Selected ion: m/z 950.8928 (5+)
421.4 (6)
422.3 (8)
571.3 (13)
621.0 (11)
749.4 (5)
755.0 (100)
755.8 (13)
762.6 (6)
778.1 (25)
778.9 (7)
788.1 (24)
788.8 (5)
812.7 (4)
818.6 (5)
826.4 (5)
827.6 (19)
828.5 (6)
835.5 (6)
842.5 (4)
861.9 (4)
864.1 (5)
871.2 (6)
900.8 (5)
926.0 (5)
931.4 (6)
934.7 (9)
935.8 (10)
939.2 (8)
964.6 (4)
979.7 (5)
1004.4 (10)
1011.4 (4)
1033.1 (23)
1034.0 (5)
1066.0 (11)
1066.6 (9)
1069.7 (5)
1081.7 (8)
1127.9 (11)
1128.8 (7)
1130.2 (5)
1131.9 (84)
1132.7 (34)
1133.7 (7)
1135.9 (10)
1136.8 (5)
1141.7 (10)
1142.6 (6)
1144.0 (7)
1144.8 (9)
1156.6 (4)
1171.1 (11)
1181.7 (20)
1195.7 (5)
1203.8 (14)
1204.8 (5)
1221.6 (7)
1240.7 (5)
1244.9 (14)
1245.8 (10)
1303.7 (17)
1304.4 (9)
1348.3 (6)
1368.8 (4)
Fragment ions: 1066.6 = y7, 1131.9 = y18++, 1181.7 = y19++, 1004.4 = y25+++, 1171.1 = y29+++, 1303.7 = y33+++, 1141.7 = b10, 571.3 = b10++, 1240.7 = b11, 621.0 = b11++, 1368.8 = b12, 778.1 = b13++, 827.6 = b14++, 1244.9 = b22++, 1142.6 = b10 M+1
Putative peptide: (+229.16)-GSTPEAAAQVVQWVSFADSDIVPPASTWVFPTLGIMHHN(+0.98)K(+229.16) - favoured
Precursor neutral mass: 4749.428 Da

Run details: Taxon: Homo sapiens. The digesting enzyme was trypsin. Instrument used: Orbitrap Fusion Lumos. Fragmentation used: CID. Expect fragment mass errors of up to 0.5 m/z.